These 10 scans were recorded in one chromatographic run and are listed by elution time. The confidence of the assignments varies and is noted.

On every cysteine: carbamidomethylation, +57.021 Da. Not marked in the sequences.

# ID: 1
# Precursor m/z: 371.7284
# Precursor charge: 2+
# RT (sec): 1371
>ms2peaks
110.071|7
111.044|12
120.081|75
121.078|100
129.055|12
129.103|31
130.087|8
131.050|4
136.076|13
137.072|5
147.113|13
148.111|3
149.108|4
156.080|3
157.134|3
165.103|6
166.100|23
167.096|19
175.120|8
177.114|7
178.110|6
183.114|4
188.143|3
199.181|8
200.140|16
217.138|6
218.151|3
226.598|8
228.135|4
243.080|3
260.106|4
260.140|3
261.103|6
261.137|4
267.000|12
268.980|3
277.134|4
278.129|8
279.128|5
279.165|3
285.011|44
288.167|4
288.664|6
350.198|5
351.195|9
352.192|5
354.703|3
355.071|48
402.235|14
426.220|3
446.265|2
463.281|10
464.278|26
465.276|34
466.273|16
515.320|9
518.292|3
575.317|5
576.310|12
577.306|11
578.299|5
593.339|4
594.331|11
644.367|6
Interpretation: NLLPSAK - high, 90%
PTMs: none | Monoisotopic mass: 741.4385 Da | Cleavages seen: 4 of 6 | Protein's organism: Arabidopsis thaliana | Neutral mass: 741.442 Da | Stretches of unproven order: N1-L2, P4-S5
Ions assigned: 129.10 -> y1-H2O, 130.09 -> y1-NH3, 147.11 -> y1, 200.14 -> a2, 218.15 -> y2, 228.14 -> b2, 402.24 -> y4, 515.32 -> y5

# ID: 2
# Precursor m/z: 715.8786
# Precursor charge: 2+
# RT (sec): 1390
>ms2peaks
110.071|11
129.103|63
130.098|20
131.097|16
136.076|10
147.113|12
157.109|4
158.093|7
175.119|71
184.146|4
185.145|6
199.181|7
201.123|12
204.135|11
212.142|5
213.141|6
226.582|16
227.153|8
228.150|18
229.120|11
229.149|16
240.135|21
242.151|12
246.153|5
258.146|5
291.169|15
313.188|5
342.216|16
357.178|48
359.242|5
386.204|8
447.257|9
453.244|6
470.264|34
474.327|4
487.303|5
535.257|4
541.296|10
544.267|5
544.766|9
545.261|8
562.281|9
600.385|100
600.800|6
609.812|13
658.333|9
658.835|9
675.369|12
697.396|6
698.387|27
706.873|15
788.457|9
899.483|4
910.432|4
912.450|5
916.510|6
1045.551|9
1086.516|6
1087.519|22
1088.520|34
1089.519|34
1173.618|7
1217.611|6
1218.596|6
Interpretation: EKQEQLLDGVSGK - very high, 99%
PTMs: none | Monoisotopic mass: 1429.7413 Da | Cleavages seen: 10 of 12 | Protein's organism: Arabidopsis thaliana | Neutral mass: 1429.743 Da | Stretches of unproven order: E1-K2, G9-V10
Ions assigned: 129.10 -> y1-H2O, 147.11 -> y1, 204.14 -> y2, 240.14 -> b2-H2O, 258.15 -> b2, 291.17 -> y3, 386.20 -> b3, 447.26 -> y5, 545.26 -> y6-NH3, 562.28 -> y6, 675.37 -> y7, 706.87 -> precursor-H2O^2, 788.46 -> y8, 899.48 -> y9-NH3, 916.51 -> y9, 1045.55 -> y10, 1173.62 -> y11

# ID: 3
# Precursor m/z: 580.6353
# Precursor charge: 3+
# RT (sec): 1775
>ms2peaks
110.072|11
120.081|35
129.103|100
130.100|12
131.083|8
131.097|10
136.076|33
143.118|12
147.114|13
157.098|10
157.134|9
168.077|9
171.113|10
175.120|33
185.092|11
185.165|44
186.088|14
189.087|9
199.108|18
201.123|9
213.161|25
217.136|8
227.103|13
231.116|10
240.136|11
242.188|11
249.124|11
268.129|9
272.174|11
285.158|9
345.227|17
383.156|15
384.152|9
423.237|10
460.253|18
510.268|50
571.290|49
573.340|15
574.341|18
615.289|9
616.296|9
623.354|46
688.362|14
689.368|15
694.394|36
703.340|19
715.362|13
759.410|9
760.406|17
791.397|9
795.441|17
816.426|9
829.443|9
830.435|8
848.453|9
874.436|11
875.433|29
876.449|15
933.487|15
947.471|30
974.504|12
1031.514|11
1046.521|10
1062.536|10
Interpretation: IKSPSSEDTTALSTFR - high, 90%
PTMs: none | Monoisotopic mass: 1738.8737 Da | Cleavages seen: 7 of 15 | Neutral mass: 1738.884 Da | Stretches of unproven order: I1-K2, S3-T9, T14-F15
Ions assigned: 120.08 -> F immonium, 175.12 -> y1, 242.19 -> b2, 423.24 -> y3, 510.27 -> y4, 623.35 -> y5, 694.39 -> y6, 795.44 -> y7

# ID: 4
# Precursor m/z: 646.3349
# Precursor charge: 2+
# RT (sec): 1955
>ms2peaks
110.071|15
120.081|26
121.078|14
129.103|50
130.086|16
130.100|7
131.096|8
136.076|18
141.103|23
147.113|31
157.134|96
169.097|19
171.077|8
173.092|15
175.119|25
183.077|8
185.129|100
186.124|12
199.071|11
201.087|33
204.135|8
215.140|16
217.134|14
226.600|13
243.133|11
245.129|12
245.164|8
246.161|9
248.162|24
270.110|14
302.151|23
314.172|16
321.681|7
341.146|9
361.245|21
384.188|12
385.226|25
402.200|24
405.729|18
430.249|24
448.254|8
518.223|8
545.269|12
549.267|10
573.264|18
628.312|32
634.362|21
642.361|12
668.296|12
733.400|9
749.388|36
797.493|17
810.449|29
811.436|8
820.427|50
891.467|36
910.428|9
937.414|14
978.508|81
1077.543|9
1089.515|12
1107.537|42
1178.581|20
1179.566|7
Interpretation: LAESAADCILTK - very high, 99%
PTMs: only the fixed ones | Monoisotopic mass: 1290.6490 Da | Cleavages seen: 10 of 11 | Neutral mass: 1290.655 Da | Stretches of unproven order: C8-I9
Ions assigned: 129.10 -> y1-H2O, 130.09 -> y1-NH3, 147.11 -> y1, 157.13 -> a2, 173.09 -> internal AE-CO, 183.08 -> internal AE-H2O, 185.13 -> b2, 201.09 -> internal AE, 215.14 -> internal LT, 248.16 -> y2, 314.17 -> b3, 361.25 -> y3, 402.20 -> y7-NH3^2, 545.27 -> y10-H2O^2, 634.36 -> y5, 749.39 -> y6, 820.43 -> y7, 891.47 -> y8, 978.51 -> y9, 1089.52 -> y10-H2O, 1107.54 -> y10, 1178.58 -> y11

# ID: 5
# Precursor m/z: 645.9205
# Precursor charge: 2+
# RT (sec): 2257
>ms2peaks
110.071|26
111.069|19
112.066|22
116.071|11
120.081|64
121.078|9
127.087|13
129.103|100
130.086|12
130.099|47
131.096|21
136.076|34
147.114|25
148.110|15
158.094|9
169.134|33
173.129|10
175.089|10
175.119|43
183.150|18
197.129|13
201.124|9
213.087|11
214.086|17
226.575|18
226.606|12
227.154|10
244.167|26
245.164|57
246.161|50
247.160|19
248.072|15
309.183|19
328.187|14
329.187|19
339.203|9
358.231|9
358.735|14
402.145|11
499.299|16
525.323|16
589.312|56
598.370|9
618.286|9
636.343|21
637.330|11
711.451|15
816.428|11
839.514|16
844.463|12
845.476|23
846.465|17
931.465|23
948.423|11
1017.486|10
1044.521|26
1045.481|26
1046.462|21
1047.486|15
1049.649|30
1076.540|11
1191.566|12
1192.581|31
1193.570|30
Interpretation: KIPLQLVPVQR - high, 90%
PTMs: none | Monoisotopic mass: 1289.8183 Da | Cleavages seen: 6 of 10 | Neutral mass: 1289.826 Da | Stretches of unproven order: K1-I2, P3-L4, P8-Q10
Ions assigned: 158.09 -> y1-NH3, 175.12 -> y1, 499.30 -> y4, 525.32 -> y9^2, 598.37 -> y5, 711.45 -> y6, 839.51 -> y7, 1049.65 -> y9

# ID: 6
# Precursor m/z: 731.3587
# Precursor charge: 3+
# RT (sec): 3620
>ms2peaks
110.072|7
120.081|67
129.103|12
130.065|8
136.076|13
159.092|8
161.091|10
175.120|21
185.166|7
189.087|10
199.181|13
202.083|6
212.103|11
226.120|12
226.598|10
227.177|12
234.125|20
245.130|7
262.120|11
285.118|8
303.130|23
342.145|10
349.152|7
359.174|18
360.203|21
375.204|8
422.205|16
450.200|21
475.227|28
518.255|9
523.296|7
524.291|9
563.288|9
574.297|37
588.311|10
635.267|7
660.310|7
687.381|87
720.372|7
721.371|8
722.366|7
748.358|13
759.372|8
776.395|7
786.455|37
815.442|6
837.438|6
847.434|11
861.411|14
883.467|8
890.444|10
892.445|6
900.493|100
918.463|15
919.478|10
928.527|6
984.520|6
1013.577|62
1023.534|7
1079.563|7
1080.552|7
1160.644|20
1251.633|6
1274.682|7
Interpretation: NPFLPQAFNNMAVICHYR - high, 90%
PTMs: only the fixed ones | Monoisotopic mass: 2191.0455 Da | Cleavages seen: 7 of 17 | Protein's organism: Arabidopsis thaliana | Neutral mass: 2191.054 Da | Stretches of unproven order: N1-P2, L4-M11, C15-Y17
Ions assigned: 110.07 -> H immonium, 120.08 -> F immonium, 136.08 -> Y immonium, 175.12 -> y1, 212.10 -> b2, 342.15 -> b3-NH3, 359.17 -> b3, 635.27 -> y4, 748.36 -> y5, 847.43 -> y6, 918.46 -> y7

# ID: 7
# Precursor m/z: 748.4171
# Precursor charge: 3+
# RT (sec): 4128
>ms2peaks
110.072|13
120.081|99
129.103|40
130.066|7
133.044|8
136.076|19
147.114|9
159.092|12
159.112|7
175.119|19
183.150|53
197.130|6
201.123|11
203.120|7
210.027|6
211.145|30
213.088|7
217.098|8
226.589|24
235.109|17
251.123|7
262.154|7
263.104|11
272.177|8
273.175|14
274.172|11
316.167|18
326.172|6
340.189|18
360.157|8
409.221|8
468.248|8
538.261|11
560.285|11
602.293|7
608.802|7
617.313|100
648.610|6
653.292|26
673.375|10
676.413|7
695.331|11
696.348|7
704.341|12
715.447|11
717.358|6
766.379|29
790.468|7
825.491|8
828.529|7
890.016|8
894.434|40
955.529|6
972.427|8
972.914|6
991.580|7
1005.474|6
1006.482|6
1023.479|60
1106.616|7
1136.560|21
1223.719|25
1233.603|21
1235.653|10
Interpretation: VSFMEAGAVKPLVQLLANNNK - high, 90%
PTMs: none | Monoisotopic mass: 2242.2144 Da | Cleavages seen: 8 of 20 | Neutral mass: 2242.229 Da | Stretches of unproven order: V1-F3, A6-V9, P11-L15, A17-N20
Ions assigned: 120.08 -> F immonium, 129.10 -> y1-H2O, 147.11 -> y1, 159.11 -> a2, 316.17 -> b3-H2O, 560.29 -> y5, 673.38 -> y6, 676.41 -> y12^2, 825.49 -> y16^2, 890.02 -> y17^2, 955.53 -> y18^2, 1223.72 -> y11

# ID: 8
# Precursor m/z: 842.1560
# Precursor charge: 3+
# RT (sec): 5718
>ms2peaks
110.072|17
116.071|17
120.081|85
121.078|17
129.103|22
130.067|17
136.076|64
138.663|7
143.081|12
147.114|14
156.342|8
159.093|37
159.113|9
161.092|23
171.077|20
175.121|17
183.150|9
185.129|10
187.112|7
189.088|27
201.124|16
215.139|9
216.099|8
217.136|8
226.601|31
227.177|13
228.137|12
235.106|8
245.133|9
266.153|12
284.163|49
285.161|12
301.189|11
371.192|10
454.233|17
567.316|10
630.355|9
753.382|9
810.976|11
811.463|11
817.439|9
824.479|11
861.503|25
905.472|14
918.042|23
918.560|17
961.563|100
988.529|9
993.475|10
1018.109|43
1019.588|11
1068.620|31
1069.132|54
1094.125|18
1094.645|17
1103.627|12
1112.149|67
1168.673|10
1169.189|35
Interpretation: STLSTISLTELIELLPQLGRPSR - high, 90%
PTMs: none | Monoisotopic mass: 2523.4272 Da | Cleavages seen: 9 of 22 | Neutral mass: 2523.446 Da | Stretches of unproven order: S1-T2, E10-S22
Ions assigned: 161.09 -> a2, 171.08 -> b2-H2O, 175.12 -> y1, 189.09 -> b2, 284.16 -> b3-H2O, 371.19 -> b4-H2O, 810.98 -> y14^2, 861.50 -> y15^2, 918.04 -> y16^2, 961.56 -> y17^2, 1018.11 -> y18^2, 1068.62 -> y19^2, 1103.63 -> y20-NH3^2, 1112.15 -> y20^2, 1168.67 -> y21^2

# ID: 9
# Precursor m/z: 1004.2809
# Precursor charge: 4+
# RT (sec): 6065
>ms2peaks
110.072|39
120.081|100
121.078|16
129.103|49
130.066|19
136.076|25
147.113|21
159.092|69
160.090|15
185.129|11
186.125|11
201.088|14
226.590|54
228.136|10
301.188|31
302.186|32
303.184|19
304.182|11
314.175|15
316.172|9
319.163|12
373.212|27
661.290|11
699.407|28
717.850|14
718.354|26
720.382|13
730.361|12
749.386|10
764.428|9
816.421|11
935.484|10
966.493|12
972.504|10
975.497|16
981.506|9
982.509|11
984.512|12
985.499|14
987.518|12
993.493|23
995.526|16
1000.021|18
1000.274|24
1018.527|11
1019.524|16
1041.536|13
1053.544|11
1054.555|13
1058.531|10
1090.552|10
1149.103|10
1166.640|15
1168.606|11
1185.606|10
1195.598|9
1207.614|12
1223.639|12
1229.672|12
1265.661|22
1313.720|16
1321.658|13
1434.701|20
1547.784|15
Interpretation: EAIISHLSWASLFLGFHTLGLYVHNDVMLAFGTPEK - high, 90%
PTMs: none | Monoisotopic mass: 4013.0550 Da | Cleavages seen: 11 of 35 | Neutral mass: 4013.094 Da | Stretches of unproven order: E1-A2, I4-L7, S8-S11, L12-L14, G15-H24, D26-V27, M28-L29, A30-T33, P34-E35
Ions assigned: 110.07 -> H immonium, 120.08 -> F immonium, 129.10 -> y1-H2O, 130.07 -> y2-NH3^2, 136.08 -> Y immonium, 147.11 -> y1, 159.09 -> W immonium, 185.13 -> internal AI, 201.09 -> b2, 314.18 -> b3, 316.17 -> internal MLA, 373.21 -> y3, 749.39 -> y7, 764.43 -> b7, 975.50 -> y9-H2O, 993.49 -> y9, 1000.02 -> precursor-NH3^4, 1000.27 -> precursor-NH3^4 M+1, 1019.52 -> b9-H2O, 1053.54 -> b19-H2O^2, 1090.55 -> b10-H2O, 1195.60 -> b11, 1207.61 -> y11, 1223.64 -> y22^2, 1321.66 -> y12

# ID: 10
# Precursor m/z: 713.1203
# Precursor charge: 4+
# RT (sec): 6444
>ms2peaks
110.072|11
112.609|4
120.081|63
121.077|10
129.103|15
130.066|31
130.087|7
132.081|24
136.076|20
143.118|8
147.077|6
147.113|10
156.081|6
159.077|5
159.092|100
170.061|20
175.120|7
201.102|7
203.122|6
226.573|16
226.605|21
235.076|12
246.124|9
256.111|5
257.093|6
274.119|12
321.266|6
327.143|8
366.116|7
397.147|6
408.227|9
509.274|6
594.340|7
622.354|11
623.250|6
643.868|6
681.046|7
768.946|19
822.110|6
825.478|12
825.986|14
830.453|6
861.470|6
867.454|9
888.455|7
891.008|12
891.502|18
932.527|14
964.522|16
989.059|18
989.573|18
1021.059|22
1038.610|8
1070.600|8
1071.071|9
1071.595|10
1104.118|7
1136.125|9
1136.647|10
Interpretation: WSASM[+15.9949]MVLM[+15.9949]MILHVFRVYLTGGFK - moderate, 70%; or WSASMM[+15.9949]VLM[+15.9949]MILHVFRVYLTGGFK - very low, 20%; or WSASM[+15.9949]MVLMM[+15.9949]ILHVFRVYLTGGFK - very low, 5%
These differ only in where the modification sits.
Protein's organism: Arabidopsis thaliana | Neutral mass: 2848.452 Da
Ions assigned (first sequence): 110.07 -> H immonium, 120.08 -> F immonium, 129.10 -> y1-H2O, 130.09 -> y1-NH3, 136.08 -> Y immonium, 147.11 -> y1, 159.08 -> internal SA, 159.09 -> W immonium, 235.08 -> internal SM[+15.9949], 246.12 -> a2, 256.11 -> b2-H2O, 274.12 -> b2, 327.14 -> b3-H2O, 366.12 -> internal SM[+15.9949]M, 408.23 -> y4, 509.27 -> y5, 594.34 -> y10^2, 622.35 -> y6, 643.87 -> y11^2, 681.05 -> y17^3, 768.95 -> y13^2, 825.48 -> y14^2, 825.99 -> y14^2 M+1, 867.45 -> y8-NH3, 888.46 -> y23^3, 891.01 -> y15^2, 891.50 -> y15^2 M+1, 932.53 -> y16-CH4SO^2, 964.52 -> y16^2, 989.06 -> y17-CH4SO^2, 1021.06 -> y17^2, 1070.60 -> y18^2, 1104.12 -> y19-CH4SO^2, 1136.13 -> y19^2

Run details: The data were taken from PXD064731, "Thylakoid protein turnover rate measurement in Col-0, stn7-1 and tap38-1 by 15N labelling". Sample source (organism): Arabidopsis thaliana. Conditions of this sample: strain: Col-0; genotype: wild type; treatment: 15N metabolic labelling. Proteolysis: trypsin. For these measurements the instrument was Orbitrap Exploris 240 and fragmentation was done by HCD.